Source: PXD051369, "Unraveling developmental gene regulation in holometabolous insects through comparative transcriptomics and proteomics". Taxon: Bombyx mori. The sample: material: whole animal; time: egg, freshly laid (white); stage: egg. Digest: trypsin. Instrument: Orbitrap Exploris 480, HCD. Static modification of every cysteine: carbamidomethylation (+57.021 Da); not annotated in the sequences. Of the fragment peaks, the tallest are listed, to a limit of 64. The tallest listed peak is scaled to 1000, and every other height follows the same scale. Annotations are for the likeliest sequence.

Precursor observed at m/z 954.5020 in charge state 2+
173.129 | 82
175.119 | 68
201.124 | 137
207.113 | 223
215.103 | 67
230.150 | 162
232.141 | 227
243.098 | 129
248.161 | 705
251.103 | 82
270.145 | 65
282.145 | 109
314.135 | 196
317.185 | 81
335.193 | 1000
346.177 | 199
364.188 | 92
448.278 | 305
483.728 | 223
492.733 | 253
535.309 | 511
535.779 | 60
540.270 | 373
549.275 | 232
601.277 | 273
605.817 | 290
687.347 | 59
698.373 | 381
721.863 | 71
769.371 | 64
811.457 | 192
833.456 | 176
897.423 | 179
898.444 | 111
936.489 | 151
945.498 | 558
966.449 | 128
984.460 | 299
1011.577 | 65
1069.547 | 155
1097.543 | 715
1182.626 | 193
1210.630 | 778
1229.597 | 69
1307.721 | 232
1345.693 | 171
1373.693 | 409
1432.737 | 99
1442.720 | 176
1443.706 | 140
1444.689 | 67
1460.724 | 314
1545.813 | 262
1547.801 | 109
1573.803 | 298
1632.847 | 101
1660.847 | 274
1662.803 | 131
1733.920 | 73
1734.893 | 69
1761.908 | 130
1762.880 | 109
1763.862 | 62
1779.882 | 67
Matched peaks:
248.161,y2
335.193,y3
448.278,y4
535.309,y5
698.373,y6
811.457,y7
1011.577,y9
1307.721,y12
833.456,y15++
243.098,b2
314.135,b3
601.277,b5
769.371,b7
897.423,b8
984.460,b9
492.733,b9++
1097.543,b10
549.275,b10++
1210.630,b11
605.817,b11++
1373.693,b12
687.347,b12++
1460.724,b13
1573.803,b14
1660.847,b15
230.150,y2-H2O
317.185,y3-H2O
966.449,b9-H2O
483.728,b9-H2O++
540.270,b10-H2O++
1442.720,b13-H2O
1443.706,b13-NH3
721.863,b13-H2O++
215.103,a2
1069.547,a10
1182.626,a11
1345.693,a12
1432.737,a13
1545.813,a14
1632.847,a15
945.498,precursor-H2O++
173.129,internal SI-CO
201.124,internal SI
251.103,internal YS
346.177,internal LYS-H2O
364.188,internal LYS
Matches: {"(+42.01)-AEAMRPAQSILYSLSTK": 0.65, "something unlisted": 0.35}
Neutral mass: 1906.989 Da